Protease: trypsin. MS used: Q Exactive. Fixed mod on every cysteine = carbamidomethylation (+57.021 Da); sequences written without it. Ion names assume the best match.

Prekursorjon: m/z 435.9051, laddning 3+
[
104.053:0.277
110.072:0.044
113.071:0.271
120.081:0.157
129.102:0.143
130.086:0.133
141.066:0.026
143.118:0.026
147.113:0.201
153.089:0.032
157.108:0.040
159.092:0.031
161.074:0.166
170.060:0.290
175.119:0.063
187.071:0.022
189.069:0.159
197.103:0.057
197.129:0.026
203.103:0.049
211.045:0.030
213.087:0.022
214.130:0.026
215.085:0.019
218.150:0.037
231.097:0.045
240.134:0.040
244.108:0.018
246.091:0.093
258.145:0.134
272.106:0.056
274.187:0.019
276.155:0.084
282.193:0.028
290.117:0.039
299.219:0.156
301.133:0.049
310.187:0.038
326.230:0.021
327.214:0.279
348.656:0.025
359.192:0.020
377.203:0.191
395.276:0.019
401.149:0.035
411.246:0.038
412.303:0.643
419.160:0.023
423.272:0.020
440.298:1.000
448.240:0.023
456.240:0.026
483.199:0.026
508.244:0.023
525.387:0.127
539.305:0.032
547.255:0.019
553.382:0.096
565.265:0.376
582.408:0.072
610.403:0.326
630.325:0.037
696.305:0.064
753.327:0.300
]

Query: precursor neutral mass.
The neutral mass is 1304.693 Da, from (m/z − 1.00728) × 3.

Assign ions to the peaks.
147.11: y_1 +K | 276.16: y_2 +E | 377.20: y_3 +T | 508.24: y_4 +M | 565.27: y_5 +G | 696.31: y_6 +M | 348.66: y_6++ | 753.33: y_7 +G | 214.13: b_2 +RG | 327.21: b_3 +L | 440.30: b_4 +L | 553.38: b_5 +I | 610.40: b_6 +G | 129.10: y_1-H2O | 130.09: y_1-NH3 | 258.15: y_2-H2O | 359.19: y_3-H2O | 547.26: y_5-H2O | 197.10: b_2-NH3 | 310.19: b_3-NH3 | 423.27: b_4-NH3 | 299.22: a_3 | 412.30: a_4 | 525.39: a_5 | 582.41: a_6 | 161.07: GM-CO internal | 189.07: GM internal | 203.10: TE-CO internal | 213.09: TE-H2O internal | 231.10: TE internal | 246.09: GMG internal | 272.11: GMT-H2O internal | 290.12: GMT internal | 419.16: GMTE internal | 104.05: imm(M)

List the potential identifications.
{"RGLLIGMGMTEK": "99%"}

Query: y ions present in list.
y1, y2, y3, y4, y5, y6 and y7.